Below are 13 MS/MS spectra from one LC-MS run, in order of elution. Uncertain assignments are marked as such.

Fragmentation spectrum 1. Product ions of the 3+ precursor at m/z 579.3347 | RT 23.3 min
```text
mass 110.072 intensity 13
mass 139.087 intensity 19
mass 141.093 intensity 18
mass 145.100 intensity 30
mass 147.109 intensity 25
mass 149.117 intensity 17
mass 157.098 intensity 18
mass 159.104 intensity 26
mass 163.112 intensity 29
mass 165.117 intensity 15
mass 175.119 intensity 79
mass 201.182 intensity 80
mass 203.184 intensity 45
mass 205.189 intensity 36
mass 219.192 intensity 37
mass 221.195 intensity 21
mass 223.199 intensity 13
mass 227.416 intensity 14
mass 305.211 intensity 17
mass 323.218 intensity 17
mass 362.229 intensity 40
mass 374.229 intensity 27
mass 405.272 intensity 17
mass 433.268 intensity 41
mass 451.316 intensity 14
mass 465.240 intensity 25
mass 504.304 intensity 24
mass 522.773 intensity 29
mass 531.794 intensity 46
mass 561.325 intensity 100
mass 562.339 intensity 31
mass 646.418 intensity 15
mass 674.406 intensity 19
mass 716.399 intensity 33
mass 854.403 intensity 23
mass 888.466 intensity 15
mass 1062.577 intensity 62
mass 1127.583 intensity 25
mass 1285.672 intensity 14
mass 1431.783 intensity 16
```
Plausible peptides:
1) (+304.21)-GAAGLP(+15.99)GP(+15.99)K(+304.21)GDR (0.70)
Measured neutral mass: 1734.982 Da
Fragment annotation: y1 = 175.12, intact tag = 305.21, b1 = 362.23, a2 = 405.27, b2 = 433.27, b3 = 504.30, y7^2+ = 531.79, b4 = 561.33, a5 = 646.42, b5 = 674.41, int P(+15.99)GP(+15.99)K(+304.21)GD = 888.47, y7 = 1062.58

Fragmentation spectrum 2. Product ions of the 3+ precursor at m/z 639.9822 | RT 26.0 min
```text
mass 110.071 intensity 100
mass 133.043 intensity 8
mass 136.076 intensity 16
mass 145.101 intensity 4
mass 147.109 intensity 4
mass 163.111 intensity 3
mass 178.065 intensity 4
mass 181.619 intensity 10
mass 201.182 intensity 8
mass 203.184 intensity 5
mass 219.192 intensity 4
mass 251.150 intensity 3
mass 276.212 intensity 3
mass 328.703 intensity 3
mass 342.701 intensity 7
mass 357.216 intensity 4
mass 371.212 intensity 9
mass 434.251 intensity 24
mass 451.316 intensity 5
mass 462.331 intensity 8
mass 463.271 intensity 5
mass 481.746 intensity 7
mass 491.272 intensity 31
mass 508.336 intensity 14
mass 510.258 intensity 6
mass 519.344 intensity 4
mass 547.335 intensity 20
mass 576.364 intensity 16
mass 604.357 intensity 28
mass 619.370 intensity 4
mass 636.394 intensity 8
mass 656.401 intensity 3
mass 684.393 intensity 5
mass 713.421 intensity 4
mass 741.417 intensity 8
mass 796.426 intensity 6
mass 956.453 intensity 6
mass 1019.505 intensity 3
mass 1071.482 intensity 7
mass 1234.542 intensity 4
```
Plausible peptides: unknown
Measured neutral mass: 1916.925 Da

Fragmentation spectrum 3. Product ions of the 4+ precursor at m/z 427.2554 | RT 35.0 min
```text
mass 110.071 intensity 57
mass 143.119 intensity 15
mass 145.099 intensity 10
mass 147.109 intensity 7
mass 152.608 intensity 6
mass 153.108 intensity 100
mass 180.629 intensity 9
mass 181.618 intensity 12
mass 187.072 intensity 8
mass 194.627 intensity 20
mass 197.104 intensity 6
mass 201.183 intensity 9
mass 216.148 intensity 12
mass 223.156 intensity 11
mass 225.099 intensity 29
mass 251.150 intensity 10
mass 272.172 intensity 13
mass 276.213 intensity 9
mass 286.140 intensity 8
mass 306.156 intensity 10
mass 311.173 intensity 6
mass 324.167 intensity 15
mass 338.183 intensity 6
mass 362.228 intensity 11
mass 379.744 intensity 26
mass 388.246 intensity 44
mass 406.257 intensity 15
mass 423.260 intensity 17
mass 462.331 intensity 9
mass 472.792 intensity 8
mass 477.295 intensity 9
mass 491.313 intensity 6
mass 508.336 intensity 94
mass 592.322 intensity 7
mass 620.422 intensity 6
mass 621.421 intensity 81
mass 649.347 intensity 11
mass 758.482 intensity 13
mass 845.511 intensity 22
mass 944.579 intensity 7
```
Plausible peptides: no peptide assigned
Measured neutral mass: 1704.992 Da

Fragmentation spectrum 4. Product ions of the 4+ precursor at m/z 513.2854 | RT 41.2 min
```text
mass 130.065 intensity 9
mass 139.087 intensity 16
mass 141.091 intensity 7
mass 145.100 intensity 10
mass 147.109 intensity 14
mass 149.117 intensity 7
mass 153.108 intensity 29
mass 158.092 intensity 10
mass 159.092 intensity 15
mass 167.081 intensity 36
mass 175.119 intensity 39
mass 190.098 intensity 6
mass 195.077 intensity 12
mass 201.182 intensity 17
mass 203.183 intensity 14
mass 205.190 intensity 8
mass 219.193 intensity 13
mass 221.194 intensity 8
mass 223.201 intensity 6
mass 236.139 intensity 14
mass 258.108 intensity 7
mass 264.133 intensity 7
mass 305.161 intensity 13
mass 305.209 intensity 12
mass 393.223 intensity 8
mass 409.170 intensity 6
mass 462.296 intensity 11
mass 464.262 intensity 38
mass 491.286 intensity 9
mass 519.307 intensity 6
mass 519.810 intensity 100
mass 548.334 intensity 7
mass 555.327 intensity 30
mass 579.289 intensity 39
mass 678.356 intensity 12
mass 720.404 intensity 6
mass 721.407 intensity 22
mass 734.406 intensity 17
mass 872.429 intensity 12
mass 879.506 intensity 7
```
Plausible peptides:
1) (+304.21)-WK(+304.21)DAPS(-18.01)PVDAAFR (0.85)
Theoretical neutral mass: 2049.1257 Da
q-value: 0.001
Measured neutral mass: 2049.112 Da
Order taken from the database: P5-P7, A11-F12
Fragment annotation: int PS(-18.01)-CO = 139.09, y1-NH3 = 158.09, imm. W = 159.09, int PS(-18.01) = 167.08, y1 = 175.12, int DAA = 258.11, int PS(-18.01)P = 264.13, y2-NH3 = 305.16, y3 = 393.22, b2^2+ = 462.30, y4 = 464.26, b1 = 491.29, b3^2+ = 519.81, int K(+304.21)D = 548.33, b4^2+ = 555.33, y5 = 579.29, y6 = 678.36

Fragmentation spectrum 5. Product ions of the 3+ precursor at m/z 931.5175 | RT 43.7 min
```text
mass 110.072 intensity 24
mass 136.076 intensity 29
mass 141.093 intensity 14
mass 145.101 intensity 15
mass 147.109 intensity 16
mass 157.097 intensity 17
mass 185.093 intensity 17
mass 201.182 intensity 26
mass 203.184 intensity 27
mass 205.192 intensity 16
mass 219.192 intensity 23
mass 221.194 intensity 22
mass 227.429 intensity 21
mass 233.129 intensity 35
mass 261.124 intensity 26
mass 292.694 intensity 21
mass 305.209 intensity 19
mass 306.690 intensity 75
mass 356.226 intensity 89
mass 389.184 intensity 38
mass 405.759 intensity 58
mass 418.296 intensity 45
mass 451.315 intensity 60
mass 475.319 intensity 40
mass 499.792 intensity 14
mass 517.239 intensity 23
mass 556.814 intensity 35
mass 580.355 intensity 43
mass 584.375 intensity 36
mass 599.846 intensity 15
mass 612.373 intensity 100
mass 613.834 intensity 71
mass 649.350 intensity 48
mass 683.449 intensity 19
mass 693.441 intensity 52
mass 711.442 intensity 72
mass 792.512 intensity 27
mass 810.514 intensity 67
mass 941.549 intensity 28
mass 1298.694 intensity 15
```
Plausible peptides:
1) (+304.21)-LGHVVMGNNAVSPYQQVIEK(+304.21) isolated at M+1 (0.98)
Theoretical neutral mass: 2790.5312 Da
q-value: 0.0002
Taxon: Capra hircus
Measured neutral mass: 2791.531 Da (M+1 peak)
Order taken from the database: V11-Q16
Fragment annotation: imm. H = 110.07, imm. Y = 136.08, int SP-CO = 157.10, int SP = 185.09, int PY-CO = 233.13, int PY = 261.12, intact tag = 305.21, b3^2+ = 306.69, b4^2+ = 356.23, int PYQ = 389.18, b5^2+ = 405.76, b1 = 418.30, y1 = 451.32, b2 = 475.32, b7^2+ = 499.79, int PYQQ = 517.24, b8^2+ = 556.81, y2 = 580.36, a3 = 584.38, b3 = 612.37, b9^2+ = 613.83, b10^2+ = 649.35, a4 = 683.45, y3 = 693.44, b4 = 711.44, y4 = 792.51, b5 = 810.51, b6 = 941.55

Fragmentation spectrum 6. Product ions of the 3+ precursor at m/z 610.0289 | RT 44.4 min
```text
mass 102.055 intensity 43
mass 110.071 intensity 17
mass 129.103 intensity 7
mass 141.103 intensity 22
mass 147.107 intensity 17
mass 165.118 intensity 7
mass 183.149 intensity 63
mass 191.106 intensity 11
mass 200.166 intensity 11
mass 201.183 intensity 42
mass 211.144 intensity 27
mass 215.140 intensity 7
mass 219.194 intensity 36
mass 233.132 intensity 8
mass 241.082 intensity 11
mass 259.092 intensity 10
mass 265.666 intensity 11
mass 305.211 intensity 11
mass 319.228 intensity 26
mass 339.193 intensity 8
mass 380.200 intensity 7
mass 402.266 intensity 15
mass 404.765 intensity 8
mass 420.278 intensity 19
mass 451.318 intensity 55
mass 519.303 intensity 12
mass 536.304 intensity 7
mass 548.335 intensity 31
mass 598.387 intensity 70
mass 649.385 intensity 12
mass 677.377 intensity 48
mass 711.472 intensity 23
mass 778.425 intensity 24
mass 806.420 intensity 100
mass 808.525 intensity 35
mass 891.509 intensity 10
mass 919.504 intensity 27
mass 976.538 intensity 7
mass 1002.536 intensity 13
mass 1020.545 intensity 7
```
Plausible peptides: unknown
Measured neutral mass: 1827.065 Da

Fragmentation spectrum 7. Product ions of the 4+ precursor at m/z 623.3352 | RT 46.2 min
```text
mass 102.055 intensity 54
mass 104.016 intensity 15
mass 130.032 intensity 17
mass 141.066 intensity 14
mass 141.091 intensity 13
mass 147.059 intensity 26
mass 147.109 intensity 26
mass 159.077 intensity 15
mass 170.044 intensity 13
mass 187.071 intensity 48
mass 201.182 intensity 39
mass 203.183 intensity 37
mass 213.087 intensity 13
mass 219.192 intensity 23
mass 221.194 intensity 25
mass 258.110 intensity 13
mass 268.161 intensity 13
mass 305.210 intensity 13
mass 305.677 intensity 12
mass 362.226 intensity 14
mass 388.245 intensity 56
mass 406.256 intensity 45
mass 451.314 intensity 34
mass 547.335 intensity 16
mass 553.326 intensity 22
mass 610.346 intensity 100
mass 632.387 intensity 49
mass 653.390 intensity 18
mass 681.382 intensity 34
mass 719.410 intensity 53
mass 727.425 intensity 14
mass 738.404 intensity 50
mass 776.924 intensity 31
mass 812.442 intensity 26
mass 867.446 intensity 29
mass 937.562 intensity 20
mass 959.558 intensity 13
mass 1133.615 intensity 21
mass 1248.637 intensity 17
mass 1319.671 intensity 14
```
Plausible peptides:
1) (+304.21)-TFGAGEADC(+71.04)GLRPLFEK(+304.21) (0.90)
Theoretical neutral mass: 2489.3198 Da
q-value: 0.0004
Measured neutral mass: 2489.312 Da
Order taken from the database: G10-L11, P13-L14, F15-E16
Fragment annotation: imm. E = 102.06, int GE-CO = 159.08, int GE = 187.07, intact tag = 305.21, b1 = 406.26, y1 = 451.31, y6^2+ = 547.34, b2 = 553.33, b3 = 610.35, y8^2+ = 632.39, a4 = 653.39, b4 = 681.38, y9^2+ = 719.41, y3 = 727.43, b5 = 738.40, y10^2+ = 776.92, y11^2+ = 812.44, b6 = 867.45, y5 = 937.56

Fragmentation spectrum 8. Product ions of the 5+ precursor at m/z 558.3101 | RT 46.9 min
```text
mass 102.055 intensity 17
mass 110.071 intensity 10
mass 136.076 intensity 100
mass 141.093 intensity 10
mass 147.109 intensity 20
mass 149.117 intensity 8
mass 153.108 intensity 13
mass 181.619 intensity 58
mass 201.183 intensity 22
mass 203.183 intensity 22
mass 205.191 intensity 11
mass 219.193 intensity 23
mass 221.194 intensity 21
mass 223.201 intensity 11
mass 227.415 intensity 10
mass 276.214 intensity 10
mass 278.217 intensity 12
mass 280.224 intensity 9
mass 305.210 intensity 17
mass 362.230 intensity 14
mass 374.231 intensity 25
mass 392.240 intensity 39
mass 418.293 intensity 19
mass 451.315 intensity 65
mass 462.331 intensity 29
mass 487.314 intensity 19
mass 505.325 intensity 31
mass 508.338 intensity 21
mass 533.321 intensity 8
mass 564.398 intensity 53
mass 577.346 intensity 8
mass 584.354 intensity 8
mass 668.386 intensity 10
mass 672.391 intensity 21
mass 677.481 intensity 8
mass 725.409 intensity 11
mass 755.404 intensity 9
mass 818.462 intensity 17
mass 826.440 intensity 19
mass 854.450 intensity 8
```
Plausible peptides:
1) (+304.21)-SIYGEK(+304.21)FD(+57.02)DENFILK(+304.21) (0.20)
2) (+304.21)-SIYGEK(+304.21)FDD(+57.02)ENFILK(+304.21) (0.20)
3) (+304.21)-SIYGEK(+304.21)FDDE(+57.02)NFILK(+304.21) (0.20)
4) (+304.21)-SIYGE(+57.02)K(+304.21)FDDENFILK(+304.21) (0.10)
Measured neutral mass: 2786.514 Da
Fragment annotation (top candidate): imm. E = 102.06, imm. Y = 136.08, intact tag = 305.21, b1 = 392.24, y1 = 451.32, b2-H2O = 487.31, b2 = 505.33, y2 = 564.40, b3 = 668.39, y3 = 677.48, b4 = 725.41, b5 = 854.45

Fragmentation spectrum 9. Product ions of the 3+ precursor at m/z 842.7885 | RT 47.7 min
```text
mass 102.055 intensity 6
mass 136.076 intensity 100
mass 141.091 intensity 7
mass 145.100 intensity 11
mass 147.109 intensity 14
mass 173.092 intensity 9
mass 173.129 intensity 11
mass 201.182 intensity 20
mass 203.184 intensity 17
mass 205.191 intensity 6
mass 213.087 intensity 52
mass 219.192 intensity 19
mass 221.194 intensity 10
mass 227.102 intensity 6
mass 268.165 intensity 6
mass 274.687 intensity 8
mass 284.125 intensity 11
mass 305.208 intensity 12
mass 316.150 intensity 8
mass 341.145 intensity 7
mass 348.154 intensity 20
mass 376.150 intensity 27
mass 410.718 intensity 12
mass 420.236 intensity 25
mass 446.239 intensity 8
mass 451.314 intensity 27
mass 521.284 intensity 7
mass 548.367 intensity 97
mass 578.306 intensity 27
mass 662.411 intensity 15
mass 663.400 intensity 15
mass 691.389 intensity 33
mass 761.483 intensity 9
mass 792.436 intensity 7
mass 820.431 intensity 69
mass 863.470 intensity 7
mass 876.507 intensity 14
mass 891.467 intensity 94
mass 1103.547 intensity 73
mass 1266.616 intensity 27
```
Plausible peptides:
1) (+304.21)-N(+0.98)TGIEAPDYLATVDVNPK(+304.21) (0.99)
Theoretical neutral mass: 2525.3475 Da
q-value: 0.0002
Measured neutral mass: 2525.344 Da
Order taken from the database: P7-D8, L10-V13
Fragment annotation: imm. E = 102.06, imm. Y = 136.08, int AT = 173.09, int PD = 213.09, y2^2+ = 274.69, int APD = 284.13, intact tag = 305.21, int TVD = 316.15, int PDY = 376.15, b1 = 420.24, y1 = 451.31, b2 = 521.28, y2 = 548.37, b3 = 578.31, y3 = 662.41, b4 = 691.39, y4 = 761.48, a5 = 792.44, b5 = 820.43, a6 = 863.47, y5 = 876.51, b6 = 891.47, b8 = 1103.55, b9 = 1266.62

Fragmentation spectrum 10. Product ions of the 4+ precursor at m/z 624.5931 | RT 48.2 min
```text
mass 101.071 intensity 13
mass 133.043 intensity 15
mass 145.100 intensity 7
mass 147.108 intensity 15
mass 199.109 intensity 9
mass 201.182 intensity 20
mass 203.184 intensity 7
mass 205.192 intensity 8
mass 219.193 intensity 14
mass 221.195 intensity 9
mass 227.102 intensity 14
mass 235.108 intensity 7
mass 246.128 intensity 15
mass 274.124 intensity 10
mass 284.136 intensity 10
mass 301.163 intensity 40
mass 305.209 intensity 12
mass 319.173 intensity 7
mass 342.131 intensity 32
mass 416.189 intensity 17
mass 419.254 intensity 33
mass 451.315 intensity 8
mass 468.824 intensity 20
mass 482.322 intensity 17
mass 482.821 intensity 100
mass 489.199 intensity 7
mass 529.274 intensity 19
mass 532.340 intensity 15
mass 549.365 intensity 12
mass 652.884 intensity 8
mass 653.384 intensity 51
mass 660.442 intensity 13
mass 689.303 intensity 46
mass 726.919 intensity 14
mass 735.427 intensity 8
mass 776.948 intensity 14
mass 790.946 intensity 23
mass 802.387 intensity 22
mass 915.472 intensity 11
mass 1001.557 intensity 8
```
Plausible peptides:
1) (+304.21)-NLK(+304.21)PEDFQLLC(+57.02)LDGS(-18.01)R (0.85)
Theoretical neutral mass: 2494.3464 Da
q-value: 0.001
Measured neutral mass: 2494.343 Da
Order taken from the database: P4-D6, G14-R16
Fragment annotation: imm. Q = 101.07, imm. C(cam) = 133.04, int PE-CO = 199.11, int PE = 227.10, int LC(+57.02)-CO = 246.13, int LC(+57.02) = 274.12, y3-NH3 = 284.14, y3 = 301.16, int PED = 342.13, y4 = 416.19, b1 = 419.25, b3^2+ = 482.82, int PEDF = 489.20, y5 = 529.27, b2 = 532.34, b6^2+ = 653.38, y6 = 689.30, b7^2+ = 726.92, b8^2+ = 790.95, y7 = 802.39, y8 = 915.47

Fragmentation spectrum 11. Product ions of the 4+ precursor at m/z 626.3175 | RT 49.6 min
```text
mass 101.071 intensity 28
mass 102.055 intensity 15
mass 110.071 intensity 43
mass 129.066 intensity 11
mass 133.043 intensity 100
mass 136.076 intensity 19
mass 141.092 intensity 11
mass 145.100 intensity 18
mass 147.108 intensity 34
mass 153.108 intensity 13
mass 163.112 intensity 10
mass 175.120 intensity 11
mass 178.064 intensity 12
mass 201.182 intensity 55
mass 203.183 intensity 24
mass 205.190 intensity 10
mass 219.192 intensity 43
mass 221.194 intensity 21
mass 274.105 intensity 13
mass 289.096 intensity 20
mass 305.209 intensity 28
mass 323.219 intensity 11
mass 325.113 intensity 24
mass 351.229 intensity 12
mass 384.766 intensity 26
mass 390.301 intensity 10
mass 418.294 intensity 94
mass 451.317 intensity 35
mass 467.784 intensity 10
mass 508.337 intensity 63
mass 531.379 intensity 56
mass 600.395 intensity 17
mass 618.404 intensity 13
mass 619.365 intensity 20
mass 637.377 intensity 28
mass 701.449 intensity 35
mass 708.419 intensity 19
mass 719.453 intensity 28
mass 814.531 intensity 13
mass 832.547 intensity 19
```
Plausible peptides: none found
Measured neutral mass: 2501.241 Da

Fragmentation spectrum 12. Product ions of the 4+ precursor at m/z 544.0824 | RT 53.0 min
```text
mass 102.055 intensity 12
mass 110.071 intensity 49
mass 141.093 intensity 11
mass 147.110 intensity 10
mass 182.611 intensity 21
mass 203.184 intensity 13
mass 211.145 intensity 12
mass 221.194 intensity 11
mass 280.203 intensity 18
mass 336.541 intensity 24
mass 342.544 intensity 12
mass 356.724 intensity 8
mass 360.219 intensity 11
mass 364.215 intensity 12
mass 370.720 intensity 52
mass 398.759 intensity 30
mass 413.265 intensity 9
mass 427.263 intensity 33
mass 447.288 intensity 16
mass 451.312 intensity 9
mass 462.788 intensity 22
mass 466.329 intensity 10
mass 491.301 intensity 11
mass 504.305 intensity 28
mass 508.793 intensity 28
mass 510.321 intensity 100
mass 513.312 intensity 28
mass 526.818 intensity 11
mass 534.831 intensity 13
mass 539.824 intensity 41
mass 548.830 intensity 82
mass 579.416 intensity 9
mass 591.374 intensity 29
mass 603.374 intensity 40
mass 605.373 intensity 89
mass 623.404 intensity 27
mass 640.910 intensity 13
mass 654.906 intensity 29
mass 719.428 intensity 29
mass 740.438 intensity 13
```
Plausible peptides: unidentified
Measured neutral mass: 2172.300 Da

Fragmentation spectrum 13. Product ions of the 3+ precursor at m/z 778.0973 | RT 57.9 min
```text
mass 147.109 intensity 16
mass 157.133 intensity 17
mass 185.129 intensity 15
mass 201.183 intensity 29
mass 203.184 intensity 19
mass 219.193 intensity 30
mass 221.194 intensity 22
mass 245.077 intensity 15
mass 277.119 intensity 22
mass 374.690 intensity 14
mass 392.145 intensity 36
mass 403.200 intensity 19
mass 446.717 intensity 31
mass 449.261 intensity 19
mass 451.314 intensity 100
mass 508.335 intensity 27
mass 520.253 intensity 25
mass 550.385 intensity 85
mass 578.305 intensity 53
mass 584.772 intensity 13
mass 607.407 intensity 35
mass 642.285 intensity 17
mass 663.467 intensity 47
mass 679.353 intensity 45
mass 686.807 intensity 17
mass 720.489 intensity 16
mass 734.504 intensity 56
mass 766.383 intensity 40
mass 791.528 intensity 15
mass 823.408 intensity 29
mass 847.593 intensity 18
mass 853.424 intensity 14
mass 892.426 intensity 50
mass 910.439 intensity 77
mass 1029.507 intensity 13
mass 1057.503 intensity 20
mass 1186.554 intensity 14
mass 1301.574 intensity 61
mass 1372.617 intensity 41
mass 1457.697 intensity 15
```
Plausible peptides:
1) (+304.21)-SE(+57.02)TSGSFEDALLAIVK(+304.21) (0.65)
Measured neutral mass: 2331.270 Da
Fragment annotation: int AL-CO = 157.13, int AL = 185.13, int ED = 245.08, int FE = 277.12, int FED = 392.15, y1 = 451.31, y2 = 550.39, b2 = 578.31, y3 = 663.47, b3 = 679.35, y4 = 734.50, b4 = 766.38, b5 = 823.41, y5 = 847.59, b6-H2O = 892.43, b6 = 910.44, a7 = 1029.51, b7 = 1057.50, b8 = 1186.55, b9 = 1301.57, b10 = 1372.62

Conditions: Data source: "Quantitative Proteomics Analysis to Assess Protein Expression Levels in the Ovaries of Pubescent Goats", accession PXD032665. Derived from Capra hircus. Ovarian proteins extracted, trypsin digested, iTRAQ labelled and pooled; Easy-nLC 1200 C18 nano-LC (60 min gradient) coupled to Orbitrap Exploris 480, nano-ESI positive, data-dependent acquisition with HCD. Experimental condition: strain: Anhui white goat; material: ovary; itraq mix: prepubertal and pubertal ovaries. Proteolytic enzyme: trypsin.